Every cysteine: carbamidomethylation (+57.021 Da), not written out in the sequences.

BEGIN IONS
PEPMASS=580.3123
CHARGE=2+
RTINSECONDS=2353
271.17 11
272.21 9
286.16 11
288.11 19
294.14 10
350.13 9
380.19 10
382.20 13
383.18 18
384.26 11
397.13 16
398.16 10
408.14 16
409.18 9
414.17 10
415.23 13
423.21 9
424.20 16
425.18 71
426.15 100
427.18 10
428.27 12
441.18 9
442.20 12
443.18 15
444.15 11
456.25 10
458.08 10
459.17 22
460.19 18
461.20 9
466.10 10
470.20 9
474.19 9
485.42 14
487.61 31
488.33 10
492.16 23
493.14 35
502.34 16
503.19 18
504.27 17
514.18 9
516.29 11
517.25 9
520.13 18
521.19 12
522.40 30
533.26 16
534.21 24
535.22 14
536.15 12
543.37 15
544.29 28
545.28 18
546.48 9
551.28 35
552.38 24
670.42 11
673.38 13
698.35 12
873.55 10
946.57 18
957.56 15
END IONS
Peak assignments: {"288.11": "b2 +MR", "493.14": "b9 2+", "271.17": "b2-NH3", "426.15": "b3-H2O", "442.20": "y4-H2O or b8 2+"}
ID: MRRTPGSPTR picked at isotope +1 (confidence 0.85)
Chemical formula: C46H83N19O14S
Observed mass: 1158.610 Da (M+1 peak)
Residues the ladder does not order: M1-R2, R3-T9

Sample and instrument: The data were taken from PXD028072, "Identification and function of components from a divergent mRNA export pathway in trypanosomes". Taxonomy: Trypanosoma cruzi Dm28c. Experimental condition: strain: Dm28c; treatment: pull-down bait TceIF4AIII. The protein sample was treated with trypsin for digestion. Spectrometer: LTQ Orbitrap XL ETD. Fragment tolerance: 0.5 m/z.